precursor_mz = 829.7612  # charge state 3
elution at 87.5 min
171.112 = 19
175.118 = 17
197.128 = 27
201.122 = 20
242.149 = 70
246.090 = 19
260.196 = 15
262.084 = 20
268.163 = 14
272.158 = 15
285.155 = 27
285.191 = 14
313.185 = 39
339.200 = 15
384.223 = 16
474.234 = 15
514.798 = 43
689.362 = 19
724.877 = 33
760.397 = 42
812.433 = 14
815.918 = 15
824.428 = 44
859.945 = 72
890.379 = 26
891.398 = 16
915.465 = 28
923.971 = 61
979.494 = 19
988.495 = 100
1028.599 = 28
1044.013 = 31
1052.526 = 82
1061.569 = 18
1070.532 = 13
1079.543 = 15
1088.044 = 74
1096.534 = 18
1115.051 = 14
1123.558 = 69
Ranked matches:
* AAVAAQEQAQAAYADAQVLSGRAAR [99%]
PTMs: none
Formula: C104H171N35O36
Calculated monoisotopic mass: 2486.2626 Da
Precursor mass error: -0.3 ppm
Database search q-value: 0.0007
Neutral mass: 2486.262 Da
Order not fixed by the main ion series: A1-V3, Y13-D15, A16-A24
Explained peaks: 171.112 [internal AV], 175.118 [y1], 201.122 [internal LS], 242.149 [b3], 285.191 [a4], 313.185 [b4], 384.223 [b5], 514.798 [y10^2+], 689.362 [y13^2+], 724.877 [y14^2+], 760.397 [y15^2+], 815.918 [y16-17^2+], 824.428 [y16^2+], 859.945 [y17^2+], 915.465 [y18-17^2+], 923.971 [y18^2+], 979.494 [y19-18^2+], 988.495 [y19^2+], 1028.599 [y10], 1044.013 [y20-17^2+], 1052.526 [y20^2+], 1088.044 [y21^2+], 1115.051 [y22-17^2+], 1123.558 [y22^2+]

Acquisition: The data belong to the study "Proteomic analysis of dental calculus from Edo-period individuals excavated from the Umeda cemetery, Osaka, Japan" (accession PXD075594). Palaeoproteomic analysis of dental calculus from premodern commoners buried in an urban cemetery, used to identify dietary proteins and assess the accessibility of food items. Calculus from each individual was extracted separately, and EDTA and pellet fractions were analysed by LC-MS/MS alongside bone collagen stable isotope analysis. Experimental condition: organism: Homo sapiens; material: dental calculus (archaeological). The protein sample was treated with trypsin for digestion. Note that the data were acquired on Q Exactive Plus with HCD fragmentation.